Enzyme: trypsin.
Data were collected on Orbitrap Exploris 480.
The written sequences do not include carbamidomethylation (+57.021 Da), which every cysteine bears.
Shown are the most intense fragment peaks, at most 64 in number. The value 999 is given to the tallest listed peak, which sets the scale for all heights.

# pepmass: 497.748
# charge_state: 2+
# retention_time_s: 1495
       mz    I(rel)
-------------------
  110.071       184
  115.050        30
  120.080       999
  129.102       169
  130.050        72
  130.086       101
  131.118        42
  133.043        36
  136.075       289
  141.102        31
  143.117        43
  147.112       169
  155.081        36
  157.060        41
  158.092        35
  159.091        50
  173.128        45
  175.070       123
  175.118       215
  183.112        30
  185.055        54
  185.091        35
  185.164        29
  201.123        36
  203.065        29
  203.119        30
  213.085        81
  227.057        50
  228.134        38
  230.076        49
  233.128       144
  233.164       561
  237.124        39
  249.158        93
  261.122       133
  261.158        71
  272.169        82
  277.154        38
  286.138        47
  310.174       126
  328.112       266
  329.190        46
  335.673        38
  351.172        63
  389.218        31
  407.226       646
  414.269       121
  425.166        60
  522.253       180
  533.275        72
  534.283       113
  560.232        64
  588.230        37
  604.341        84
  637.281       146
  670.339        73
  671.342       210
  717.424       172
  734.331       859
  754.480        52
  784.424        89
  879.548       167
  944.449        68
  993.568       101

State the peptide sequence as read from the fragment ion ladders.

Precursor record: m/z 497.748 | charge 2+ | neutral mass 993.481 Da.

Series: y; read from: C-terminus; start: water plus a proton (19.018):
y1 147.112: +128.094 = K
y2 310.174: +163.062 = Y
y3 407.226: +97.052 = P
y4 522.253: +115.027 = D
y5 637.281: +115.028 = D
y6 734.331: +97.050 = P
Whole peptide (MH+) minus the last y ion: 260.16 = maybe F + L/I; order not shown

Partial sequence: (260.16 Da)PDDPYK.

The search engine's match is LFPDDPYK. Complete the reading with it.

LF weighs 260.152, for the gap of 260.16.
Whole peptide: calculated 993.481 Da, measured 993.481.

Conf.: 0.99
Ion assignments: 120.080 -> immonium F; 129.102 -> y1-H2O; 130.086 -> y1-NH3; 136.075 -> immonium Y; 147.112 -> y1; 185.091 -> int(PD-CO); 213.085 -> int(PD); 233.128 -> int(PY-CO); 233.164 -> a2; 261.122 -> int(PY); 261.158 -> b2; 310.174 -> y2; 328.112 -> int(PDD); 389.218 -> y3-H2O; 407.226 -> y3; 425.166 -> int(PDDP); 522.253 -> y4; 588.230 -> int(PDDPY); 637.281 -> y5; 734.331 -> y6